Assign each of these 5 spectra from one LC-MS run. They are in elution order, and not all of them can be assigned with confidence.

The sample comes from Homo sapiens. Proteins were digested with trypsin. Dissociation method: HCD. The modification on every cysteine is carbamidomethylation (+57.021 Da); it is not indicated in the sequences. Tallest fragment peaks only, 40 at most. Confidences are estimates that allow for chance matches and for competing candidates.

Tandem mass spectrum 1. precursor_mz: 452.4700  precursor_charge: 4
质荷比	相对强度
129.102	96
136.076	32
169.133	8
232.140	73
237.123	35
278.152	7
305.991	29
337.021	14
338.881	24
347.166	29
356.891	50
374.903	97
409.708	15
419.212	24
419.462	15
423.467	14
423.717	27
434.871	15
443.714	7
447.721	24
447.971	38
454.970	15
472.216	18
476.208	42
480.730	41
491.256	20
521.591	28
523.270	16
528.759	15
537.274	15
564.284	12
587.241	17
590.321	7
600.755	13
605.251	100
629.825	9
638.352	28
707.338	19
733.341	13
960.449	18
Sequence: DKRPEGYNLKEEDGR picked at isotope +1 - 0.45; DKRPEGYN[+0.9840]LKEEDGR - 0.45
Protein's organism: Homo sapiens
Precursor neutral mass: 1805.851 Da (M+1 peak)
Fragment annotation (top candidate):
605.251  y5
232.140  y2
476.208  y4
480.730  b8^2
447.971  prec-NH3^4
136.076  Imm-Y
347.166  y3
521.591  y13^3
423.717  y7^2
447.721  prec-H2O^4
960.449  b8
472.216  b8-NH3^2
587.241  y5-H2O
537.274  b9^2
528.759  b9-NH3^2
423.467  y14^4
733.341  y6
564.284  y14^3

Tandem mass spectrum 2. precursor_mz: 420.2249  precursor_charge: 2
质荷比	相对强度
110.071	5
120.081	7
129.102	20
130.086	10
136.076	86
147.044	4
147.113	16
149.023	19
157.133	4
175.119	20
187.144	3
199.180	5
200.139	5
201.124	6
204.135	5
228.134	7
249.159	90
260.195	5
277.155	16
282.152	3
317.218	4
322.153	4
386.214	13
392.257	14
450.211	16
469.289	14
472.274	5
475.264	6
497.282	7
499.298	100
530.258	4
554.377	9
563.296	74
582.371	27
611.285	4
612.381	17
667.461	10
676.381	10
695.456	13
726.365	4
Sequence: YILQM[+15.9949]R - 0.99
PTMs: oxidation on M5
Formula: C37H62N10O10S
Calculated mass: 838.4371 Da
Precursor mass error: -2.2 ppm
Protein's organism: Homo sapiens
Precursor neutral mass: 838.435 Da
Fragment annotation:
499.298  y4-CH4SO
249.159  a2
136.076  Imm-Y
563.296  y4
175.119  y1
612.381  y5-CH4SO
450.211  y3
277.155  b2
386.214  y3-CH4SO
676.381  y5
322.153  y2
282.152  y4^2

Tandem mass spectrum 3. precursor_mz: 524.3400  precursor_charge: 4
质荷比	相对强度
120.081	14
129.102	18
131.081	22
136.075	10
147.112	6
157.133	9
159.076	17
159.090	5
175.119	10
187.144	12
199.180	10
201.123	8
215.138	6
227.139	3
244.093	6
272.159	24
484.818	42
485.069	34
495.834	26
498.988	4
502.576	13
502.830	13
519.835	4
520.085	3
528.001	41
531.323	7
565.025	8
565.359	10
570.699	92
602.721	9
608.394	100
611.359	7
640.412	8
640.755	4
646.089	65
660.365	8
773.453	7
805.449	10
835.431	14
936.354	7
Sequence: SALLKSKLRALLTAPRSLR - 0.90
PTMs: none
Formula: C93H172N30O24
Calculated mass: 2093.3161 Da
Precursor mass error: +7.1 ppm
Protein's organism: Homo sapiens
Precursor neutral mass: 2093.331 Da
Fragment annotation:
608.394  y16^3
570.699  y15^3
646.089  y17^3
484.818  y17^4
528.001  y14^3
485.069  y17^4 13C
272.159  b3
131.081  a2
159.076  b2
502.830  y18^4 13C
502.576  y18^4
187.144  LT-CO internal
175.119  y1
201.123  SL internal
611.359  y5-NH3
215.138  LT internal
519.835  prec-H2O^4
498.988  y13^3
520.085  prec-H2O^4 13C

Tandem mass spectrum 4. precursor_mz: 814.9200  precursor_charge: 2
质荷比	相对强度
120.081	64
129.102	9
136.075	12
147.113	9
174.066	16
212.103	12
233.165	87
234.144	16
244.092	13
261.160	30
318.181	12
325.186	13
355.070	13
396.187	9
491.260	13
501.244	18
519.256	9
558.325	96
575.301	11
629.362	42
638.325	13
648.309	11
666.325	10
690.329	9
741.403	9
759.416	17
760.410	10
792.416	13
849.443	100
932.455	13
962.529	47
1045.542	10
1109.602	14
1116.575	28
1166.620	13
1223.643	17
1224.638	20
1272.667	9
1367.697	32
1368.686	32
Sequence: FLGSGGFIGYAPNLSK picked at isotope +1 - 0.90
PTMs: none
Formula: C77H114N18O21
Calculated mass: 1626.8406 Da
Protein's organism: Homo sapiens
Precursor neutral mass: 1627.825 Da (M+1 peak)
Fragment annotation:
849.443  y8
558.325  y5
233.165  a2
120.081  Imm-F
962.529  y9
629.362  y6
1367.697  y14
261.160  b2
1224.638  y12 13C
501.244  b6-H2O
1223.643  y12
234.144  y2
1109.602  y10
325.186  PNL internal
638.325  a7
1166.620  y11
491.260  a6
136.075  Imm-Y
318.181  b3
212.103  PN internal
648.309  b7-H2O
575.301  y11-NH3^2
666.325  b7
129.102  y1-H2O
147.113  y1
519.256  b6

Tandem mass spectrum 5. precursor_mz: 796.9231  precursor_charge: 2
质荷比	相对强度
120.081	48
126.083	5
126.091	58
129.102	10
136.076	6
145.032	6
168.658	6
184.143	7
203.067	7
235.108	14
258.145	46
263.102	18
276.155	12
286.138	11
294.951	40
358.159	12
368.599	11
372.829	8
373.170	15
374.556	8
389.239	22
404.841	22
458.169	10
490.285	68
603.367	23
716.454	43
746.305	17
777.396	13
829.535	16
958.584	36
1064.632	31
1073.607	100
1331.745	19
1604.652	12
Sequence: [+42.0106]-FDSKDEILLTLEK - 0.65; FDSK[+42.0106]DEILLTLEK - 0.35
Protein's organism: Homo sapiens
Precursor neutral mass: 1591.832 Da
Fragment annotation (top candidate):
1073.607  y9
490.285  y4
120.081  Imm-F
258.145  y2-H2O
716.454  y6
958.584  y8
603.367  y5
389.239  y3
746.305  b6-H2O
829.535  y7
373.170  KDE internal
358.159  DEI internal
276.155  y2
129.102  y1-H2O
203.067  DS internal